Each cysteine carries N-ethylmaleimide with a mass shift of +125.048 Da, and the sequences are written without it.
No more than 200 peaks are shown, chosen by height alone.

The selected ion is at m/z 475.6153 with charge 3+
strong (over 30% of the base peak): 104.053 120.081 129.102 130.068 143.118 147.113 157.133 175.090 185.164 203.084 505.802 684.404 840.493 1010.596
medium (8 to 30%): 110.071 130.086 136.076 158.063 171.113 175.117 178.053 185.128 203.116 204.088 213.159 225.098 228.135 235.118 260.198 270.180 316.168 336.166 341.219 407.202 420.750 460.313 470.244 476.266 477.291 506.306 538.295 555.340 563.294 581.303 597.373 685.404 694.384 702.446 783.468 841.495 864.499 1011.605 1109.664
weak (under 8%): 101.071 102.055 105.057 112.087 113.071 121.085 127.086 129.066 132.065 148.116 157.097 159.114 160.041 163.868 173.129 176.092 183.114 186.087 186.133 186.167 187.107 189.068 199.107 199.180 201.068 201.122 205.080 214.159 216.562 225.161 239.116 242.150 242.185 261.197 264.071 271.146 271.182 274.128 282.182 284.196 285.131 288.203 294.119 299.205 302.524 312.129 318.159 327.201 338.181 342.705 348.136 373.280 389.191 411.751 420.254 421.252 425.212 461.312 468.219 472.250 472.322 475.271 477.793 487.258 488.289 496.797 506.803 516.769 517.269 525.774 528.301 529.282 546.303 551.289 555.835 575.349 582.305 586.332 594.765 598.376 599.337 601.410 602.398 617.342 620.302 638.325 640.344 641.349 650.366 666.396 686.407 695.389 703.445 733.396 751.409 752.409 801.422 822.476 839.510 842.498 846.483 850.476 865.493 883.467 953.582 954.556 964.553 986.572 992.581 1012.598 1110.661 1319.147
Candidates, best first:
#1 MALVGLGVSHSILK	0.99
Mods: none
Calculated monoisotopic mass: 1423.8221 Da
Backbone bonds with an ion: 12 of 13
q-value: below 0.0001
From protein: Cytochrome b-c1 complex subunit 2, mitochondrial (Uqcrc2, P32551)
Position in protein: 217-230
Organism: Rattus norvegicus
Precursor neutral mass: 1423.824 Da
Stretches of unproven order: M1-A2
Identified fragments: a2 = 175.090, b2 = 203.084, immonium M = 104.053, LV-CO internal = 185.164, y8 = 840.493, y1-H2O = 129.102, y1 = 147.113, y6 = 684.404, GL-CO internal = 143.118, y10 = 1010.596, AL-CO internal = 157.133, y10^2 = 505.802, y1-NH3 = 130.086, b3 = 316.168, AL internal = 185.128, y10+i = 1011.605, immonium H = 110.071, y8+i = 841.495, LVG internal = 270.180, LV internal = 213.159, y8^2 = 420.750, y11^2 = 555.340, GL internal = 171.113, y4 = 460.313, y2 = 260.198, y6+i = 685.404, GLG internal = 228.135, y10^2+i = 506.306, y5 = 597.373, y11 = 1109.664, y9^2 = 477.291, y7 = 783.468, SH internal = 225.098, ALVG internal = 341.219, b2+i = 204.088, y8^2+i = 421.252, VGLG internal = 327.201, a2+i = 176.092, y6^2 = 342.705, VG internal = 157.097, y6-H2O = 666.396, y3 = 373.280, y11+i = 1110.661, SI internal = 201.122, y8+2i = 842.498, y9^2+i = 477.793, SHS internal = 312.129, SHSI internal = 425.212, y8-H2O = 822.476, SI-CO internal = 173.129, ALV internal = 284.196, y10^2+2i = 506.803, SHS-H2O internal = 294.119, y5+i = 598.376, y9 = 953.582, y2-H2O = 242.185, y1+i = 148.116, y10-H2O^2 = 496.797, LV-CO internal+i = 186.167, LVG internal+i = 271.182, y10-H2O = 992.581, y6+2i = 686.407, VS internal = 187.107, SI-H2O internal = 183.114, y4+i = 461.312, VS-CO internal = 159.114, AL internal+i = 186.133, HSI internal = 338.181, immonium M+i = 105.057

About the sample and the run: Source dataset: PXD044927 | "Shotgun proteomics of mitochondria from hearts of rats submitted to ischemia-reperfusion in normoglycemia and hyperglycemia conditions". The sample analysed here came from Rattus norvegicus. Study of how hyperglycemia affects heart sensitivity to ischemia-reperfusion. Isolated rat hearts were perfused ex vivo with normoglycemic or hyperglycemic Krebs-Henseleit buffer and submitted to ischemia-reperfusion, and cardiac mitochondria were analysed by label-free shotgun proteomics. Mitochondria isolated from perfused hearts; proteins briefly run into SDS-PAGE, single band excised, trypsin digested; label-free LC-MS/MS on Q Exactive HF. Sample conditions: material: cardiac mitochondria; treatment: ex vivo ischemia-reperfusion; medium: hyperglycemic Krebs-Henseleit buffer. Digestion: trypsin. Acquisition was done on Q Exactive HF.